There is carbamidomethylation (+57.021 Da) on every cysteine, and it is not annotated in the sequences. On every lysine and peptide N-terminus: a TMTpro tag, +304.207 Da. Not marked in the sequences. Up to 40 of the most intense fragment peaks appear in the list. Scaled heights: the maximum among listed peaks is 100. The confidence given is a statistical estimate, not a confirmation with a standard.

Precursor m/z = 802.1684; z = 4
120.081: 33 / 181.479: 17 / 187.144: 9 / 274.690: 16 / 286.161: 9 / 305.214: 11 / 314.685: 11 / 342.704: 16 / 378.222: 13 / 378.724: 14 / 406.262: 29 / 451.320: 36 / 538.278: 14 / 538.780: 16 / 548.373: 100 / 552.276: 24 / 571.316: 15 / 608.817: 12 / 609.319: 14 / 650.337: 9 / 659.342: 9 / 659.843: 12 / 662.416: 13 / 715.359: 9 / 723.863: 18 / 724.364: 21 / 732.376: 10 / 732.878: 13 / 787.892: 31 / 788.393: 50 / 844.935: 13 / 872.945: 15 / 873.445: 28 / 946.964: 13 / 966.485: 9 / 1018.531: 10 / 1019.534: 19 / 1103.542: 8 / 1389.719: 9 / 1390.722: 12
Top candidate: TPGTW[Dioxidation]SHITEQIGM[Oxidation]FSFTGLNPK
Posterior probability: 85%
Other possibilities: n/a
Modifications: dioxidation on W5 and oxidation on M14
Theoretical neutral mass: 3204.6411 Da
Error: +1.1 ppm
Cleavages seen: 11 of 22
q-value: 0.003
From protein: Aspartate aminotransferase, cytoplasmic (Got1, P05201)
Taxon: Mus musculus
Stretches of unproven order: P2-S6, I12-G13, M14-L20
Ion assignments:
120.081: 33 (imm(F)) / 181.479: 17 (unassigned) / 187.144: 9 (unassigned) / 274.690: 16 (y(2)++) / 286.161: 9 (unassigned) / 305.214: 11 (intact tag) / 314.685: 11 (unassigned) / 342.704: 16 (unassigned) / 378.222: 13 (unassigned) / 378.724: 14 (unassigned) / 406.262: 29 (b(1)) / 451.320: 36 (y(1)) / 538.278: 14 (unassigned) / 538.780: 16 (unassigned) / 548.373: 100 (y(2)) / 552.276: 24 (b(7)++) / 571.316: 15 (unassigned) / 608.817: 12 (b(8)++) / 609.319: 14 (b(8)++ iso1) / 650.337: 9 (b(9)-H2O++) / 659.342: 9 (b(9)++) / 659.843: 12 (b(9)++ iso1) / 662.416: 13 (y(3)) / 715.359: 9 (unassigned) / 723.863: 18 (b(10)++) / 724.364: 21 (b(10)++ iso1) / 732.376: 10 (unassigned) / 732.878: 13 (unassigned) / 787.892: 31 (b(11)++) / 788.393: 50 (b(11)++ iso1) / 844.935: 13 (unassigned) / 872.945: 15 (b(13)++) / 873.445: 28 (b(13)++ iso1) / 946.964: 13 (unassigned) / 966.485: 9 (b(6)) / 1018.531: 10 (unassigned) / 1019.534: 19 (unassigned) / 1103.542: 8 (b(7)) / 1389.719: 9 (unassigned) / 1390.722: 12 (unassigned)

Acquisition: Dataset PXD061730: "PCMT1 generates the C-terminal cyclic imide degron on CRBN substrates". The study covers Homo sapiens and Mus musculus. Sample conditions: run type: fraction series; material: hippocampus; tmt channels: wild type and Crbn knockout mice (4 each); fraction: 14. Cleaved with trypsin. Acquisition: HCD on Orbitrap Eclipse.